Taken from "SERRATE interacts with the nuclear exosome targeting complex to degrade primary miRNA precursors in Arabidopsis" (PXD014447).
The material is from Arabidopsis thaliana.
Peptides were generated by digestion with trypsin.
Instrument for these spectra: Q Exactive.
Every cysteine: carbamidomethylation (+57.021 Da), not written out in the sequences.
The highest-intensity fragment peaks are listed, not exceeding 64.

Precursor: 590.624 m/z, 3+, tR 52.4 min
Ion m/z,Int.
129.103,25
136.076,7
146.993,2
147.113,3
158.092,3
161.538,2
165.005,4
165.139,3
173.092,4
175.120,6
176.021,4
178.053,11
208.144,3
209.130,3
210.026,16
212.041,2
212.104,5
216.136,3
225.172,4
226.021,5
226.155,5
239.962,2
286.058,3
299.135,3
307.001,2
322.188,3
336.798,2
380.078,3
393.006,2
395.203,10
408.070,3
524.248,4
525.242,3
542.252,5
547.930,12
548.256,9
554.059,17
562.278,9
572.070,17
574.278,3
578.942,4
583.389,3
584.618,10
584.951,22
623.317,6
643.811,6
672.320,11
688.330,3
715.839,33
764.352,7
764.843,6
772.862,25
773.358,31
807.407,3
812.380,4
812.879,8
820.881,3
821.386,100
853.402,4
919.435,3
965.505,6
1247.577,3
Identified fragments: {"175.120": "y1 +R", "395.203": "y3 +YG", "524.248": "y4 +E", "623.317": "y5 +V", "853.402": "y7 +TE", "562.278": "y10^2 +GGR", "643.811": "y11^2 +Y", "672.320": "y12^2 +G", "715.839": "y13^2 +S", "772.862": "y14^2 +N", "821.386": "y15^2 +P", "547.930": "y15^3", "226.155": "b2 +KP", "574.278": "b11^2", "688.330": "b13^2 +VE", "158.092": "y1-NH3", "764.352": "y14-NH3^2", "812.380": "y15-H2O^2", "812.879": "y15-NH3^2", "208.144": "b2-H2O", "209.130": "b2-NH3", "322.188": "b3-H2O", "584.618": "prec-H2O^3", "584.951": "prec-NH3^3", "212.104": "internal PN", "299.135": "internal PNS", "136.076": "Y immonium", "773.358": "y14^2 isotope"}
Ranked matches:
- KPNSGYGGRTEVEYGR - high, 99%
Modified residues: none
Intensity explained: 65%
Stretches of unproven order: G7-R9, T10-E11, Y14-G15